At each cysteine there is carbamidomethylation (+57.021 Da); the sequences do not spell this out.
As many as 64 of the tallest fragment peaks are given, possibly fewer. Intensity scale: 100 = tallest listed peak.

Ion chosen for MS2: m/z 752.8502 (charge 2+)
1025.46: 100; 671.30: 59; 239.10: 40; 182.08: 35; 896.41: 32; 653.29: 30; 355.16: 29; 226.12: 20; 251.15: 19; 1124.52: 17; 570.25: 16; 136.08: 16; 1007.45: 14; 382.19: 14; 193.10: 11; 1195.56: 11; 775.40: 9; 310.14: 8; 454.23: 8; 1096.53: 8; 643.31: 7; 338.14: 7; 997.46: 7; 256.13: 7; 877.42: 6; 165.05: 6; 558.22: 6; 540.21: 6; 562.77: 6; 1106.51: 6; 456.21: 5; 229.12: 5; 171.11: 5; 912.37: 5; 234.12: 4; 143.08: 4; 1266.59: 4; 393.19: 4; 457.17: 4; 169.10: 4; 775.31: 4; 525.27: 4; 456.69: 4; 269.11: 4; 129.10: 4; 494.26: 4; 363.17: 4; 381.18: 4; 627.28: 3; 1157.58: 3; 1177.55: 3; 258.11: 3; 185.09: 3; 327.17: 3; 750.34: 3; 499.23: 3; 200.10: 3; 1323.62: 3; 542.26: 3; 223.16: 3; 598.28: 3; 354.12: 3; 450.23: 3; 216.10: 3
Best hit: IHMGMTPQEVAAGY [high]
PTMs: none | Precursor error: +0.5 ppm | Backbone bonds with an ion: 10 of 13 | Residues whose order the peaks leave open: I1-H2, G4-M5, P7-Q8
Annotated peaks:
ion	m/z
imm. Y	136.08
int(AA)	143.08
int(VA)	171.11
y1	182.08
int(AAG)	200.10
a2	223.16
int(PQ)	226.12
int(EV)	229.12
y2	239.10
b2	251.15
int(QE)	258.11
int(HM)	269.11
y3	310.14
int(TPQ)	327.17
int(PQE)	355.16
y4-H2O	363.17
y4	381.18
b3	382.19
int(PQEV)	454.23
int(TPQE)	456.21
int(HMGM)	457.17
int(PQEVA)	525.27
a5	542.26
b10++	562.77
b5	570.25
b11++	598.28
a6	643.31
b6-H2O	653.29
b6	671.30
b7-H2O	750.34
b8	896.41
a9	997.46
b9-H2O	1007.45
b9	1025.46
a10	1096.53
b10-H2O	1106.51
b10	1124.52
b11-H2O	1177.55
b11	1195.56
b12	1266.59
b13	1323.62

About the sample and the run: organism=Caenorhabditis elegans. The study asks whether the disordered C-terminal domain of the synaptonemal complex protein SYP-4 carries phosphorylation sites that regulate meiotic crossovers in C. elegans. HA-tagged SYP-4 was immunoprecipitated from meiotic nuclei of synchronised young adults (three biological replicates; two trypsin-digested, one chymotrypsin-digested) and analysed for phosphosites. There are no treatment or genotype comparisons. Sample details: strain: syp-4::ha(ie29); gfp::cosa-1(meIs8); genotype: HA-tagged SYP-4, GFP-tagged COSA-1; material: meiotic nuclei from germline; time: young adult (48 hours after L1); medium: peptone-enriched nematode growth medium with E. coli OP50; treatment: bait: anti-HA antibody (SYP-4::HA); extract: anti-HA immunoprecipitation, in-gel digestion. The protein sample was treated with chymotrypsin for digestion.